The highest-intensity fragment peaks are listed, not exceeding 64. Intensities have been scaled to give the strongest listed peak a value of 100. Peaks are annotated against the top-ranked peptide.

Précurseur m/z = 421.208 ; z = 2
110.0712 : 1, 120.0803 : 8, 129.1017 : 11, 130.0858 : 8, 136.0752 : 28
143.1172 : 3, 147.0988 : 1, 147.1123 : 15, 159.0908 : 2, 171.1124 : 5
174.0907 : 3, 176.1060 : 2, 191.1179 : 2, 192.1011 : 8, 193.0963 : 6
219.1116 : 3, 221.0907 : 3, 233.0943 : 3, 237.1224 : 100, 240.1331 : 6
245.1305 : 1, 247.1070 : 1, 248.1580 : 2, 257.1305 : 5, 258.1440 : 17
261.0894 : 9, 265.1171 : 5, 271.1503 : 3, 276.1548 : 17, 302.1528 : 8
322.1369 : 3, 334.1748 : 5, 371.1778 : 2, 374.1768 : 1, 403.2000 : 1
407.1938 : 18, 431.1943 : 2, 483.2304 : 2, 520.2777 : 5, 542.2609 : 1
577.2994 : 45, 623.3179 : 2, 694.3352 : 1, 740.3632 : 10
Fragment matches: 237.12 [a2] | 577.30 [y5] | 136.08 [Imm-Y] | 407.19 [y3] | 276.15 [y2] | 258.14 [y2-H2O] | 147.11 [y1] | 129.10 [y1-H2O] | 740.36 [y6] | 261.09 [internal ME] | 302.15 [internal GLM] | 130.09 [y1-NH3] | 193.10 [internal YG-CO] | 171.11 [internal GL] | 520.28 [y4] | 265.12 [b2] | 334.17 [internal YGL] | 322.14 [b3] | 143.12 [internal GL-CO] | 233.09 [internal ME-CO] | 221.09 [internal YG] | 431.19 [internal GLME] | 245.13 [internal LM] | 247.11 [b2-H2O]
First choice: TYGLMEK [99%]
Calculated mass: 840.4051 Da; Neutral mass: 840.401 Da

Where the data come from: The digestion used trypsin. Peptides were fragmented with HCD and the spectra were recorded on Orbitrap Exploris 480.